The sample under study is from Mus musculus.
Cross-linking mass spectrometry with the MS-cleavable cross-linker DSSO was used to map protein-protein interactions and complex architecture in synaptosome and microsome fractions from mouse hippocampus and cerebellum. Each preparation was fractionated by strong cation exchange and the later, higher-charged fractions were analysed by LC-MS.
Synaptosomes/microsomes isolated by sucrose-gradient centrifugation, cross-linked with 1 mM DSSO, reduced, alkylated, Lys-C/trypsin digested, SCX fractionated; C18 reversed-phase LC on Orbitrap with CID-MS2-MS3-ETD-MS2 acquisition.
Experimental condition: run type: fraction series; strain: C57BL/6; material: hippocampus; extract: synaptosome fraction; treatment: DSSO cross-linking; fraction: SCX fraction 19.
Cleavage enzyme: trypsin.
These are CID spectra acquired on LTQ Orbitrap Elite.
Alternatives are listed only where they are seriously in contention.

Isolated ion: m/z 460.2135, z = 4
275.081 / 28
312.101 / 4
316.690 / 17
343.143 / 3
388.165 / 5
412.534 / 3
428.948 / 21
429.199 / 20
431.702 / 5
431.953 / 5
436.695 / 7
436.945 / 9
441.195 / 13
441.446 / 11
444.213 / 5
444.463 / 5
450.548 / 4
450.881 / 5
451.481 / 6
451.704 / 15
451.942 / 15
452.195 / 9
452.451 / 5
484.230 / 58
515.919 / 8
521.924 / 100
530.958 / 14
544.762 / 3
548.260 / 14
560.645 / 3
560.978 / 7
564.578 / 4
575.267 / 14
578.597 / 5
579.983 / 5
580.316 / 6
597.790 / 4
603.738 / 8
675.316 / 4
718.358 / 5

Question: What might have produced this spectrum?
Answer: {"NC(cam)LTNFHGM(ox)DLTRDK": "99%"}

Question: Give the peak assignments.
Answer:
b2	275.081
y5^2+	316.690
b3	388.165
y10^3+	412.534
y14^4+	431.702
y14^4+ iso1	431.953
parent-64^4+	444.213
parent-64^4+ iso1	444.463
y11^3+	450.548
y11^3+ iso1	450.881
y12^3+	484.230
y13^3+	521.924
y9^2+	544.762
b14^3+	564.578
y14^3+	575.267
b10^2+	603.738
y11^2+	675.316